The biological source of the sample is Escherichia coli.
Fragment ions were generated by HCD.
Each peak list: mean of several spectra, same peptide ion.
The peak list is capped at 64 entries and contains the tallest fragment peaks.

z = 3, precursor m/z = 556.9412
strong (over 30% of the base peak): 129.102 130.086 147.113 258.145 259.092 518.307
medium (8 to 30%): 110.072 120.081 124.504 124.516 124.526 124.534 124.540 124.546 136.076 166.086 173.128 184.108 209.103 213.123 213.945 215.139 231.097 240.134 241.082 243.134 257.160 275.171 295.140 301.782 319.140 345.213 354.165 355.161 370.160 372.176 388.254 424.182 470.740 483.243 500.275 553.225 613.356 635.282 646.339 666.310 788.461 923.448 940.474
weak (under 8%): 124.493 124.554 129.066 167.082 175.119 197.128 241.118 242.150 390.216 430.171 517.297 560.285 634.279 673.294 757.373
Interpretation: KEELLTT(+79.97)QEELQK, low; KEELLT(+79.97)TQEELQK, low
Too few site-determining ions to place the modification firmly.
Protein: Transcription termination factor Rho (rho, P0AG30); Protein positions: 367-379; Organism: Escherichia coli
Peak labels (top candidate):
m/z 147.113: y1 +K
m/z 275.171: y2 +Q
m/z 388.254: y3 +L
m/z 517.297: y4 +E
m/z 646.339: y5 +E
m/z 258.145: b2 +KE
m/z 500.275: b4 +EL
m/z 613.356: b5 +L
m/z 129.102: y1-18
m/z 130.086: y1-17
m/z 257.160: y2-18
m/z 757.373: y6-17
m/z 240.134: b2-18
m/z 241.118: b2-17
m/z 370.160: b3-17
m/z 483.243: b4-17
m/z 354.165: int EEL-18
m/z 372.176: int EEL